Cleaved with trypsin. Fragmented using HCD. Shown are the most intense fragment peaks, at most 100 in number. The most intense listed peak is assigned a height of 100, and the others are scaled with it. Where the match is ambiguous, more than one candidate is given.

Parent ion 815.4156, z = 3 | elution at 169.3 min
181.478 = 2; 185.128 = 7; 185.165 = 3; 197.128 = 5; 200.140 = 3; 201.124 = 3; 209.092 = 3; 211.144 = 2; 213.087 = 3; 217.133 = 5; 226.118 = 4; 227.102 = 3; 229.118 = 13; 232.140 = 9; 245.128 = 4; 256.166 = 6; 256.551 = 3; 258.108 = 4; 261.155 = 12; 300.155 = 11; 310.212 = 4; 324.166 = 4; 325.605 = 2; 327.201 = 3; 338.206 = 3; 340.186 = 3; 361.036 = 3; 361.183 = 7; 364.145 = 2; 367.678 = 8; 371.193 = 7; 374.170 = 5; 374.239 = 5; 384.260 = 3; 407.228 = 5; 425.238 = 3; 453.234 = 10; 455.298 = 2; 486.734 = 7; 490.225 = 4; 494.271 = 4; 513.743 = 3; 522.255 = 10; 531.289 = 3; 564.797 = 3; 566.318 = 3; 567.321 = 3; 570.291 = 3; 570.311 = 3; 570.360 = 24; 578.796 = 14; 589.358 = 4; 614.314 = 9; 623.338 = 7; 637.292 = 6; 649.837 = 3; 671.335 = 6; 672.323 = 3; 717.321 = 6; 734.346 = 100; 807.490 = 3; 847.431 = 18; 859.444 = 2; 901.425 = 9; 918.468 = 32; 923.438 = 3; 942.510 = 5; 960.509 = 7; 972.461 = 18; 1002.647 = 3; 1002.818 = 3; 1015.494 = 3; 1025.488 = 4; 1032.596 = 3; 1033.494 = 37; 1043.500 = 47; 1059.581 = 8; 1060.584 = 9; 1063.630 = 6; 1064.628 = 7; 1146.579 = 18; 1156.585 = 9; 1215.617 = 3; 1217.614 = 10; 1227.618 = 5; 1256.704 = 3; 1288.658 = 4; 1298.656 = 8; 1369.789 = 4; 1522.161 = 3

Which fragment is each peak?
y2 +GR = 232.14; y3 +E = 361.18; y4 +E = 490.23; y5 +F = 637.29; y6 +P = 734.35; y6^2 = 367.68; y7 +L = 847.43; y8 +A = 918.47; y9 +D = 1033.49; y10 +L = 1146.58; y11 +A = 1217.61; y12 +A = 1288.66; b2 +AK = 200.14; b6 = 671.34; b8 +TE = 901.43; b9 +A = 972.46; b9^2 = 486.73; b10 +A = 1043.50; b10^2 = 522.26; b11 +L = 1156.59; b11^2 = 578.80; b12 +A = 1227.62; b12^2 = 614.31; b13 +A = 1298.66; b13^2 = 649.84; y6-NH3 = 717.32; b10-H2O = 1025.49; b10-NH3^2 = 513.74; internal AL = 185.13; internal LD-CO = 201.12; internal LP = 211.14; internal PF-CO = 217.13; internal LD = 229.12; internal PF = 245.13; internal AAL = 256.17; internal ALD = 300.16; internal AALA = 327.20; internal AALD = 371.19; internal PFE = 374.17

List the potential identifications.
AKINEDTEAALAALDALPFEEGR
Confidence in the match: 99%
Not ruled out: n/a

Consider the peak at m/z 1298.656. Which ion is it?
The peak at m/z 1298.656 is the ion b13, which here means the first 13 residues (AKINEDTEAALAA), charge 1+.